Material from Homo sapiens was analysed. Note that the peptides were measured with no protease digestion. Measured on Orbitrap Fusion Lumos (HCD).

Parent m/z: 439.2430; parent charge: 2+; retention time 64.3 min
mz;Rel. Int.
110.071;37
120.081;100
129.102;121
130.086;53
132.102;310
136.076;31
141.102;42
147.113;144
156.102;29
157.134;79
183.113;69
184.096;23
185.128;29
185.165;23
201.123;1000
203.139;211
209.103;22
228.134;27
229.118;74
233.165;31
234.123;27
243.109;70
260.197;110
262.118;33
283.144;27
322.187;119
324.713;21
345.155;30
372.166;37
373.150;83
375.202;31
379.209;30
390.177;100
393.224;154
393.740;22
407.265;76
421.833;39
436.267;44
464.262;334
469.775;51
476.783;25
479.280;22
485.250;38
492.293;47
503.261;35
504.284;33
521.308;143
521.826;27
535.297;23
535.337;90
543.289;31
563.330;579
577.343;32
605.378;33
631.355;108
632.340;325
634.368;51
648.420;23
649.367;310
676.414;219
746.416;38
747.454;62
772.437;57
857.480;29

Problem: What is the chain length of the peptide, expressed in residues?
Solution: It contains 7 residues.

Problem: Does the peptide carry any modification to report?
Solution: No, nothing to report.

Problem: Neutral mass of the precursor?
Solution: 876.471 Da, calculated as (m/z − 1.00728) × 2.

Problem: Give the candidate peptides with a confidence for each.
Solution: DLQNFLK
Probability correct: 90%

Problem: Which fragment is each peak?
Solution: 147.113 = y1 | 260.197 = y2 | 407.265 = y3 | 521.308 = y4 | 649.367 = y5 | 229.118 = b2 | 129.102 = y1-H2O | 130.086 = y1-NH3 | 504.284 = y4-NH3 | 632.340 = y5-NH3 | 201.123 = a2 | 375.202 = int NFL | 390.177 = int QNF | 503.261 = int LQNF | 120.081 = imm F

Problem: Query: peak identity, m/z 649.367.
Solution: Assignment for m/z 649.367: y5, i.e. the last 5 residues (QNFLK), charge 1+.

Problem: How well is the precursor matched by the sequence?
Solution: +1.1 ppm, based on a calculated m/z of 439.2425.